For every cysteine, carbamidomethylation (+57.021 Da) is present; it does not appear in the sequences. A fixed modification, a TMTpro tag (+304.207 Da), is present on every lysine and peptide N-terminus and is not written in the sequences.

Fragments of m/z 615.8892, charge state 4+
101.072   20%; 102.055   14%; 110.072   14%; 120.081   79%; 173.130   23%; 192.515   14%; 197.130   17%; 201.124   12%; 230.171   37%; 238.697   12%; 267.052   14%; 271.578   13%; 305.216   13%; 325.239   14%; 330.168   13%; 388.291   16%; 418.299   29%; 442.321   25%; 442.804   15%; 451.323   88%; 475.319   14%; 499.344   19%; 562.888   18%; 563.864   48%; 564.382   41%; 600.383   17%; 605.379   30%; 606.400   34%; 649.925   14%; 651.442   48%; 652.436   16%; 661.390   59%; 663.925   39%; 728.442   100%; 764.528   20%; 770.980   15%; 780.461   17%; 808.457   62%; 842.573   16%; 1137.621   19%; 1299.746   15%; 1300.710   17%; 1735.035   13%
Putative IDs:
#1 KFLETVELQISLK, probability 99%
Molecular formula: C96[13C]21H197N19[15N]6O30
Calculated monoisotopic mass: 2459.5185 Da
Precursor error: +3.7 ppm
Share of listed intensity explained: 50%
Backbone bonds with an ion: 8 of 12
Protein: Large ribosomal subunit protein uL1 (Rpl10a, P53026)
Taxon: Mus musculus
Precursor neutral mass: 2459.528 Da
Order not shown by the fragments: K1-F2, T5-V6, L8-Q9, S11-L12
Peak labels:
Imm-Q	101.07
Imm-E	102.06
Imm-F	120.08
internal-TV-CO	173.13
internal-TV	201.12
tag ion	305.22
internal-ETV	330.17
b2++	442.80
y1	451.32
b3++	499.34
b4++	563.86
b5-H2O++	605.38
y3	651.44
b6++	663.93
b7++	728.44
y4	764.53

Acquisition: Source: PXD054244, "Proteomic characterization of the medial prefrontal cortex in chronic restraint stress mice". organism=Mus musculus. Recorded for this sample: material: medial prefrontal cortex. Protease used: trypsin. Acquired on Orbitrap Fusion Lumos.